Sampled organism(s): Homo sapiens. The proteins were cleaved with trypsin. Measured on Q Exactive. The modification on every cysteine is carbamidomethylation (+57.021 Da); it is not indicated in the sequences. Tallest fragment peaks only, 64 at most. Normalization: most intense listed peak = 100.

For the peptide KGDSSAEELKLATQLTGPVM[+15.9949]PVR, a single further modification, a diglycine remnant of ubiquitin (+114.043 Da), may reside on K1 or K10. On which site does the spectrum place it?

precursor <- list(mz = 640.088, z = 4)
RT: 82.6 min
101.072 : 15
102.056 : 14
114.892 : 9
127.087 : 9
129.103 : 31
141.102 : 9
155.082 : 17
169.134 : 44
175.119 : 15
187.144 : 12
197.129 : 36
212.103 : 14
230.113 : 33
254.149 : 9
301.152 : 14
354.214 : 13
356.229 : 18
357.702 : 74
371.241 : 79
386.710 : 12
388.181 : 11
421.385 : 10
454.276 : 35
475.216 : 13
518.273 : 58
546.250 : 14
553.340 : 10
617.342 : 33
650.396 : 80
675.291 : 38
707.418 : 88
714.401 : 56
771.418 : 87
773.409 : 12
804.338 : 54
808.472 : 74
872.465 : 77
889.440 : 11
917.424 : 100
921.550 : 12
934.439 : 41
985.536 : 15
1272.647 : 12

Putting the modification on K10 matches b(7) at 675.291, b(8) at 804.338 and b(9) at 917.424; putting it on K1 does not. The modified site is K10, giving KGDSSAEELK[+114.0429]LATQLTGPVM[+15.9949]PVR.

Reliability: 99%
Peak identities: 101.072 imm Q, 102.056 imm E, 127.087 GP-CO internal, 155.082 GP internal, 169.134 PV-CO internal, 175.119 y(1), 197.129 PV internal, 212.103 TQ-H2O internal, 230.113 TQ internal, 254.149 GPV internal, 301.152 b(3), 354.214 y(3)-NH3, 356.229 LK[+114.0429] internal, 357.702 y(6)^2+, 371.241 y(3), 388.181 b(4), 454.276 y(4)-CH4SO, 475.216 b(5), 518.273 y(4), 546.250 b(6), 617.342 y(5), 650.396 y(6)-CH4SO, 675.291 b(7), 707.418 y(7)-CH4SO, 714.401 y(6), 771.418 y(7), 804.338 b(8), 808.472 y(8)-CH4SO, 872.465 y(8), 917.424 b(9), 921.550 y(9)-CH4SO, 985.536 y(9), 1272.647 b(11)